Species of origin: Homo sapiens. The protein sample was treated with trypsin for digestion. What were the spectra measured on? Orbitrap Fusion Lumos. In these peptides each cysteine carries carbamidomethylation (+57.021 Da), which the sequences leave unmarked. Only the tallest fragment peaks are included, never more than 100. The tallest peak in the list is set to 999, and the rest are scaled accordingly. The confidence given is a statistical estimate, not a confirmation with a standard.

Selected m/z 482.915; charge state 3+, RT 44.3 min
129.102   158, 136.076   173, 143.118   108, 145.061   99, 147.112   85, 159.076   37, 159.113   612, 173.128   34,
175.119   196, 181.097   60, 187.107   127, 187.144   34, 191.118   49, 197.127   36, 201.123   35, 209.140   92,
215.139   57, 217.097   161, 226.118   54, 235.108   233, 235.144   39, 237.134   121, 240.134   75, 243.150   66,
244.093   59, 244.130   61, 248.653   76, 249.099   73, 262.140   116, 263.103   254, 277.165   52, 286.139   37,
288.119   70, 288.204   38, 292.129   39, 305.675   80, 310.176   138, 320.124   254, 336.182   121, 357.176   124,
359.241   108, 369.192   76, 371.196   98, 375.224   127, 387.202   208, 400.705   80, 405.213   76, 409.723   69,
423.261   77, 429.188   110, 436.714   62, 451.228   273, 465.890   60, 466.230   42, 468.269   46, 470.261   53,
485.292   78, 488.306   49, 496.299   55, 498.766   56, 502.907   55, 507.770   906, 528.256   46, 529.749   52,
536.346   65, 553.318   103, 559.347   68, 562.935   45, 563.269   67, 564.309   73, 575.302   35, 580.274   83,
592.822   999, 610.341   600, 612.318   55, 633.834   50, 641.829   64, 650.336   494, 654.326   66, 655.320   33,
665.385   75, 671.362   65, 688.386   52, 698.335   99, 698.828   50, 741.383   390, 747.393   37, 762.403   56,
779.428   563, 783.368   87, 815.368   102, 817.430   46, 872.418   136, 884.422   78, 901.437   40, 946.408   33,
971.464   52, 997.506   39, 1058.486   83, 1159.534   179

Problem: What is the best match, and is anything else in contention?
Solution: FDGILTEGEGPRR (0.99)

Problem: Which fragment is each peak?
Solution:
175.119,y1+
235.108,a2+
243.150,y4++
244.093,internal-GEG
263.103,b2+
286.139,internal-DGI
288.119,internal-TEG
292.129,a3+
320.124,b3+
336.182,y6++
400.705,y7++
451.228,y8++
468.269,y4-NH3+
485.292,y4+
498.766,y9-H2O++
507.770,y9++
564.309,y10++
592.822,y11++
641.829,y12-NH3++
650.336,y12++
654.326,y6-NH3+
671.362,y6+
783.368,y7-NH3+
884.422,y8-NH3+
997.506,y9-NH3+
Probable second peptide in the scan: SGVYQHVTGEMMGGHAIR, charge 4, m/z 483.23; its peaks: b2+ 145.061, b3+ 244.130, y2+ 288.204, y3+ 359.241, y4+ 496.299, y5+ 553.318, y6+ 610.341, y7+ 741.383, y8+ 872.418, b10+ 1058.486, y11+ 1159.534